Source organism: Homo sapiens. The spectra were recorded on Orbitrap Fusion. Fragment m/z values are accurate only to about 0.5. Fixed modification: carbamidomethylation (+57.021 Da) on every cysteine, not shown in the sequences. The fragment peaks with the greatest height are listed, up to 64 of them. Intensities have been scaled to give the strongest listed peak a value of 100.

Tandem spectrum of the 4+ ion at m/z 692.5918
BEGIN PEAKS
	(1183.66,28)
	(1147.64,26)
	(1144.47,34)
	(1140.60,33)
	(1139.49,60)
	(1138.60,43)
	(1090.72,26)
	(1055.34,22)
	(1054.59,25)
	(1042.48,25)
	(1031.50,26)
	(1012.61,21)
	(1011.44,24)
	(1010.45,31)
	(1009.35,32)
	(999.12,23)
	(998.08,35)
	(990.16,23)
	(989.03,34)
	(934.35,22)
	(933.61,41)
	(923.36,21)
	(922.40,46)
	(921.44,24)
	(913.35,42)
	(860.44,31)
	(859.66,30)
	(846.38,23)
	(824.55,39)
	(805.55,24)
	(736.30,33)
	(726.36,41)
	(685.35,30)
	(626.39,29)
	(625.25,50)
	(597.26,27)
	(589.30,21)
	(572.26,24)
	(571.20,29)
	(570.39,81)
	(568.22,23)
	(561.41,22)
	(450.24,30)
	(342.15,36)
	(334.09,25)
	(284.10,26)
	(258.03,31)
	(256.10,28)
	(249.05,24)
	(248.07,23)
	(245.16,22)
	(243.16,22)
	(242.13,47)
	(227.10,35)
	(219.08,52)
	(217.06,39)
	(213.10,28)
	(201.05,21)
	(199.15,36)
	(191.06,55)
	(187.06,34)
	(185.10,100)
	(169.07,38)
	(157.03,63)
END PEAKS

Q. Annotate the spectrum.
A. 450.24: y4+; 597.26: y5+ +F; 726.36: y6+ +E; 922.40: y8+ +PV; 1009.35: y9+ +S; 1138.60: y10+ +E; 824.55: y14++; 859.66: y15++ +A; 933.61: y16++ +F; 998.08: y17++ +E; 1054.59: y18++ +L; 1147.64: y20++ +DA; 185.10: b2+ +LA; 256.10: b3+ +A; 589.30: b6+ +FAD; 1031.50: b10-H2O+; 157.03: a2+

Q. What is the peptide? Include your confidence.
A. LAAFADALEFADEEK[Label:13C(6)15N(2)]ESPVEFTGHK[Label:13C(6)15N(2)], 99%